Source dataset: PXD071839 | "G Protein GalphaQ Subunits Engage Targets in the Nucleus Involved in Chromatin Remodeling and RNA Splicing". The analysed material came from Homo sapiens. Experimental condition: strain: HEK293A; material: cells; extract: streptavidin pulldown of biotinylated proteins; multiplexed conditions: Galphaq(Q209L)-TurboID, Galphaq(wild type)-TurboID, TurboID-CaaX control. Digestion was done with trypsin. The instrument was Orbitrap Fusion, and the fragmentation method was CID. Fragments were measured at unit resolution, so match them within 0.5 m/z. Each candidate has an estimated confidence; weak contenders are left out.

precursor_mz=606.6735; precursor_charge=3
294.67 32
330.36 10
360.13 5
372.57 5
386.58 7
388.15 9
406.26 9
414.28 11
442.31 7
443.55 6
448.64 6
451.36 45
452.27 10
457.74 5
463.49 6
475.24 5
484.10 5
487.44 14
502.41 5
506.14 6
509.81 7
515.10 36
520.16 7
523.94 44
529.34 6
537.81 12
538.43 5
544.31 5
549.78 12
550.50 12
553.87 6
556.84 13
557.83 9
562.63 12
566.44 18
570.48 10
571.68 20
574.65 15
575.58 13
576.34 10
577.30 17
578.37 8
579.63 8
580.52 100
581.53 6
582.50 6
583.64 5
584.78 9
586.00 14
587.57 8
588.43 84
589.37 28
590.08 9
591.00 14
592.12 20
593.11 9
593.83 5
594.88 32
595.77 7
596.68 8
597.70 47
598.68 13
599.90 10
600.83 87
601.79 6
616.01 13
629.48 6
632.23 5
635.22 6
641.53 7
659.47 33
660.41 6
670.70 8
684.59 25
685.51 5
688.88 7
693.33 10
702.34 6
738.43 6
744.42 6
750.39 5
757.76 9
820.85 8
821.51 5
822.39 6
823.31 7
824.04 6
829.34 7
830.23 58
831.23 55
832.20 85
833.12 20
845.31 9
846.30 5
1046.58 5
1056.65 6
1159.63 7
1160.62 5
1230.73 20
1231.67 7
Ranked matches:
- [TMTpro]-HSSQTSNLAHK[TMTpro] [0.99]
Elemental formula: C65[13C]14H130N20[15N]4O24
Calculated mass: 1817.0041 Da
Mass error: -3.0 ppm
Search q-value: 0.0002
Protein match: Cyclin-T1 (CCNT1, O60563)
Position in protein: 547-557
Neutral mass: 1816.999 Da
Residues whose order the peaks leave open: S3-Q4, S6-N7
Peak assignments:
580.52,b8^2
600.83,precursor-H2O^3
588.43,y2
451.36,y1
523.94,b7^2
515.10,b7-H2O^2
659.47,y3
294.67,y2^2
589.37,y2+i
684.59,b10^2
1230.73,b9
487.44,y6^2
616.01,b9^2
537.81,y7^2
414.28,a1 or b5-H2O^2
452.27,y1+i
330.36,y3^2
570.48,y2-H2O
845.31,b5
1159.63,b8
688.88,y10^2
1231.67,b9+i
442.31,b1
529.34,b2
744.42,b4
660.41,y3+i
1160.62,b8+i
846.30,b5+i
1046.58,b7